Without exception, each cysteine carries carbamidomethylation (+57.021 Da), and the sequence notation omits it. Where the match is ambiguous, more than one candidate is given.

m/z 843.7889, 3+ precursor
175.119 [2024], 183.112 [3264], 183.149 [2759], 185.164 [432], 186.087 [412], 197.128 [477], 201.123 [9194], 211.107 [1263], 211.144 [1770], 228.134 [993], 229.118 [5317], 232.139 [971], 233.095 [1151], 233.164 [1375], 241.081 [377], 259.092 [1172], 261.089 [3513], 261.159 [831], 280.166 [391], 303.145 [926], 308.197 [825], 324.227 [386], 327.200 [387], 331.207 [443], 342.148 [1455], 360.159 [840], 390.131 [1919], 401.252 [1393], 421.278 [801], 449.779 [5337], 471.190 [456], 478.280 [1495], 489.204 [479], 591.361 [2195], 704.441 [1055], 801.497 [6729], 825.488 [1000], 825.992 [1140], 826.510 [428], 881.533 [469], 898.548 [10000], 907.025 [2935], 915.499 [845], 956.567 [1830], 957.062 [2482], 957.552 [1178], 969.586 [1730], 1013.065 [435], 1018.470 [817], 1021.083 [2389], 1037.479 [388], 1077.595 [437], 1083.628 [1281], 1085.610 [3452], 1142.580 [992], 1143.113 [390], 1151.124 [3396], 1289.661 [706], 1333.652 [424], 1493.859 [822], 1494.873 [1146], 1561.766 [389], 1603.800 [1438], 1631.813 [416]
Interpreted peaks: y1 = 175.119, a2 = 201.123, b2-18 = 211.107, b2 = 229.118, y2 = 232.139, PPL internal = 308.197, y3 = 331.207, b3-18 = 342.148, b3 = 360.159, MEE internal = 390.131, b4-18 = 471.190, y4 = 478.280, b4 = 489.204, y17(2+) = 956.567, y17(2+) 13C = 957.062, y18(2+) = 1021.083, y19(2+) = 1085.610, y20(2+) = 1151.124
Possible identities:
#1 EVMEEIYRPLSLNAPPLVFVGR (0.90)
Bonds covered: 8 of 21; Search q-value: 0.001; Stretches of unproven order: E1-V2, I6-V18

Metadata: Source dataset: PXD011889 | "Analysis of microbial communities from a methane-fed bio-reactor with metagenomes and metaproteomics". Conditions of this sample: organism: bioreactor microbial community (Methylocystis, Pseudoxanthomonas, Meiothermus); treatment: methane with selenate as electron acceptor. Protease used: trypsin. The measurements used Q Exactive Plus as the mass spectrometer and HCD for fragmentation.